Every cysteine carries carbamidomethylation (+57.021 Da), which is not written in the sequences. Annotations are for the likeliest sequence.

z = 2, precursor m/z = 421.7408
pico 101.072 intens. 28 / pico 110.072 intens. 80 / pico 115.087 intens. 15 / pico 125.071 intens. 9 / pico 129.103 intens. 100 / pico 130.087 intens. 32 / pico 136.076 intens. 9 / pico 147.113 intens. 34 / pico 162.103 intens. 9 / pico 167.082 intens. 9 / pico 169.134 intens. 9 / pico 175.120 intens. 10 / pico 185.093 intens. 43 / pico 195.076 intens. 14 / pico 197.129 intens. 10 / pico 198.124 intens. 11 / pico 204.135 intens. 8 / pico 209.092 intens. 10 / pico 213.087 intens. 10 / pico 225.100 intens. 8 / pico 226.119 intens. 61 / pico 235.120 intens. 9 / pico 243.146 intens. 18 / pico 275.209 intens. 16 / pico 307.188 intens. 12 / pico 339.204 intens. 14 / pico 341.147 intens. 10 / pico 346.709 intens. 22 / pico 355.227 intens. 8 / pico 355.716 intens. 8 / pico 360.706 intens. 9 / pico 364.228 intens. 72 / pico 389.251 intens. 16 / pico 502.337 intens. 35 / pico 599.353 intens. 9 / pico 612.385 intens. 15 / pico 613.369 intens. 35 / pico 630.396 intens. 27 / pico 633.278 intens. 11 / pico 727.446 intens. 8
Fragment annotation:
| m/z | ion |
|---|---|
| 147.113 | y1 |
| 275.209 | y2 |
| 389.251 | y3 |
| 502.337 | y4 |
| 630.396 | y5 |
| 727.446 | y6 |
| 364.228 | y6++ |
| 213.087 | b2 |
| 341.147 | b3 |
| 129.103 | y1-H2O |
| 130.087 | y1-NH3 |
| 613.369 | y5-NH3 |
| 307.188 | y5-NH3++ |
| 355.716 | y6-NH3++ |
| 195.076 | b2-H2O |
| 185.093 | a2 |
| 198.124 | int PQ-CO |
| 226.119 | int PQ |
| 243.146 | int NK |
| 339.204 | int PQL |
| 101.072 | Imm-Q |
Interpretation: DPQLNKK
Estimated probability: 99%
Modifications: none
Calculated monoisotopic mass: 841.4658 Da
Mass error: +1.5 ppm
Intensity explained: 69%
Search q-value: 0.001
Source protein: 60s ribosomal protein (NCU08344, Q7RW15)
Termini: one end was not made by the enzyme
Order not shown by the fragments: none

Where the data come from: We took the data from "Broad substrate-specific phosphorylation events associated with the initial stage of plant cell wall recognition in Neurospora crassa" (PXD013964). Sample species: Neurospora crassa. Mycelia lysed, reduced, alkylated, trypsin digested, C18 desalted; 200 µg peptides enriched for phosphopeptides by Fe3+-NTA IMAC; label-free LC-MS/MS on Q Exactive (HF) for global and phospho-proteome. Experimental condition: strain: FGSC 2489; genotype: wild type; medium: Vogel's salts, pre-grown on 2% sucrose; treatment: cellobiose; dose: 0.5%; time: 2 minute. Enzyme used for proteolysis: trypsin.